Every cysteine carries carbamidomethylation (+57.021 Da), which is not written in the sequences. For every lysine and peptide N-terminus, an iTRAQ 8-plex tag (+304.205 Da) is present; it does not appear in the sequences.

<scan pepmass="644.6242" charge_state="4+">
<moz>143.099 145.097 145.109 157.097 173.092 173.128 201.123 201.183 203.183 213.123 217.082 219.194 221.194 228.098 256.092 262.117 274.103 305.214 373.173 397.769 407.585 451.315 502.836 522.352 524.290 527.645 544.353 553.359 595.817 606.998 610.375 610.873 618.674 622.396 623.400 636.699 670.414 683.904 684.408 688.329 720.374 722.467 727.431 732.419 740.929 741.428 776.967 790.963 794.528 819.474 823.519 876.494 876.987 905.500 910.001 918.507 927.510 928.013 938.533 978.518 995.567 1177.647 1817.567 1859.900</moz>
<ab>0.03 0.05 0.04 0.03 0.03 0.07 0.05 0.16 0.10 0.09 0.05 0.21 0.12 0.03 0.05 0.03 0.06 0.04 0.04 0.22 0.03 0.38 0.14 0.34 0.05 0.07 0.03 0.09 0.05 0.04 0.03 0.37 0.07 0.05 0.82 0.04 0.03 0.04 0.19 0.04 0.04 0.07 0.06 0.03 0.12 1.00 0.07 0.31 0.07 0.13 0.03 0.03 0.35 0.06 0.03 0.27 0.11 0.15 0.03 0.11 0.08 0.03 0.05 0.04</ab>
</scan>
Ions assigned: {"y1 +K": 451.32, "y2 +A": 522.35, "y3 +T": 623.40, "y4 +V": 722.47, "y5 +T": 823.52, "y6 +D": 938.53, "y7 +G": 995.57, "b2 +GK": 794.53, "b2(2+)": 397.77, "b4(2+) +PL": 502.84, "b5(2+) +T": 553.36, "b6(2+) +D": 610.87, "b7(2+) +F": 684.41, "b8(2+) +N": 741.43, "b9(2+) +V": 790.96, "b10(2+) +G": 819.47, "b11(2+) +D": 876.99, "b12(2+) +T": 927.51, "b5-18(2+)": 544.35, "b8-18(2+)": 732.42, "b12-18(2+)": 918.51, "internal TA-28": 145.10, "internal VG": 157.10, "internal TA": 173.09, "internal TV-28": 173.13, "internal TV": 201.12, "internal TD": 217.08, "internal GDT-18": 256.09, "internal FN": 262.12, "internal GDT": 274.10, "internal VGDT": 373.17, "internal PLTDFN": 688.33, "whole tag": 305.21, "b12(2+) isotope": 928.01}
Best hit: GKPLTDFNVGDTVTAK - 99%
Modified residues: only the fixed ones
Calculated monoisotopic mass: 2574.4785 Da
Precursor mass error: -4.2 ppm
Bonds covered: 13 of 15
Order not fixed by the main ion series: G1-K2, P3-L4

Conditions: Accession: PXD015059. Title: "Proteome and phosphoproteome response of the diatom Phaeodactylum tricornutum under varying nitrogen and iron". Species: Phaeodactylum tricornutum. Conditions of this sample: material: cells; fraction: fraction 2. The mass spectrometer used for acquisition was LTQ Orbitrap Velos.